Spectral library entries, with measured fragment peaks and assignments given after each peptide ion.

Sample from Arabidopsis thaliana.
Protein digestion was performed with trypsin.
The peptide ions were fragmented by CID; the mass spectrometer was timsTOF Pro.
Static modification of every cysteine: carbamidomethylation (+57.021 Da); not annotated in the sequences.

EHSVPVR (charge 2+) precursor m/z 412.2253
1. (221.1015,3)
2. (239.1173,6) = a2
3. (267.1081,5) = b2
4. (267.1167,3)
5. (274.1340,3)
6. (293.2013,3)
7. (297.1788,1)
8. (318.1225,2)
9. (322.7016,1)
10. (335.1500,2)
11. (336.1349,13) = b3-H2O
12. (337.2010,4)
13. (339.1997,8)
14. (348.2046,6)
15. (348.2134,4)
16. (353.2035,3)
17. (354.1430,6) = b3
18. (354.2220,17) = y3-NH3
19. (373.6200,1)
20. (382.2349,3)
21. (389.2062,2)
22. (394.6985,5)
23. (399.1653,4)
24. (400.4838,2)
25. (403.7241,7)
26. (407.2179,2)
27. (417.1956,4)
28. (420.2193,2)
29. (423.8524,4)
30. (433.1836,1)
31. (447.1642,1)
32. (453.1920,4)
33. (454.2311,3)
34. (455.2205,2)
35. (461.2953,3)
36. (470.2315,3)
37. (470.3114,14) = y4
38. (471.3347,3)
39. (485.3005,3)
40. (491.2798,2)
41. (499.3033,3)
42. (508.3514,3)
43. (511.3005,1)
44. (525.2520,2)
45. (535.1633,3)
46. (538.3290,3)
47. (539.3429,3) = y5-H2O
48. (557.3464,100) = y5
49. (557.3841,8)
50. (567.3171,1)
51. (567.3372,7)
52. (567.3701,7)
53. (569.3361,3)
54. (582.2725,1)
55. (611.3401,2)
56. (614.2941,3)
57. (647.3183,3)
58. (660.4703,2)
59. (694.4000,5) = y6
60. (695.4136,3)
61. (707.4111,18)
62. (741.4733,32)
63. (750.3462,3)
64. (763.4647,2)
Confidence in the match: fairly high, 90%